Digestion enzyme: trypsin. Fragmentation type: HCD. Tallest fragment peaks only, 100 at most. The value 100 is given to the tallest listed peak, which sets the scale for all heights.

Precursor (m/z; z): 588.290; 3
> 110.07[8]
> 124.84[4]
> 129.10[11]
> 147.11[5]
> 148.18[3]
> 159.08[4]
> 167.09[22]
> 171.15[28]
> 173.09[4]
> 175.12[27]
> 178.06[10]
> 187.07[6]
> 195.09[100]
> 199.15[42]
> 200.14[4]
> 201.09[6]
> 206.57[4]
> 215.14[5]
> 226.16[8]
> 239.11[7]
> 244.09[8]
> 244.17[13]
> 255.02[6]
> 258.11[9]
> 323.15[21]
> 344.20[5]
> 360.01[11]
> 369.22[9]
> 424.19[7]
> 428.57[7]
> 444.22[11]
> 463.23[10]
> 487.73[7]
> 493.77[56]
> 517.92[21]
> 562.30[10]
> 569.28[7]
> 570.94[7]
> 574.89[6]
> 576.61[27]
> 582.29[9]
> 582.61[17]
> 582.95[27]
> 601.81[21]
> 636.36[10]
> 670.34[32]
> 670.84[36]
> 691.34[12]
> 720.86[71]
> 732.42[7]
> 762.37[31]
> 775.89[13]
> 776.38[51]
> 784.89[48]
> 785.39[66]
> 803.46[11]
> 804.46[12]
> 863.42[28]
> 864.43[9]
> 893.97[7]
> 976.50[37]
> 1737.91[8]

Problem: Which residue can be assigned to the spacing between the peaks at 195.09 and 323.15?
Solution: Spacing 128.06 -> glutamine (Q), residue mass 128.06.

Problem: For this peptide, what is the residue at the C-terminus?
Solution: It is arginine (R).

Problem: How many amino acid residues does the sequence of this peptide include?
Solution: 15 residues long.

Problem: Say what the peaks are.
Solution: y1 +R at 175.12; y3 +PP at 369.22; y8²⁺ at 493.77; y10²⁺ +TD at 601.81; y11²⁺ +H at 670.34; y12²⁺ +T at 720.86; y13²⁺ +Q at 784.89; y14³⁺ +H at 569.28; b2 +GH at 195.09; b3 +Q at 323.15; y6-NH3 at 636.36; y13-H2O²⁺ at 775.89; y13-NH3²⁺ at 776.38; a2 at 167.09; precursor-H2O³⁺ at 582.29; precursor-NH3³⁺ at 582.61; int(TH) at 239.11; Imm-H at 110.07; y11²⁺ 13C at 670.84; y13²⁺ 13C at 785.39

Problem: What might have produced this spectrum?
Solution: GHQTHTDFWGARPPR
Confidence in the match: very strong
Other contenders: n/a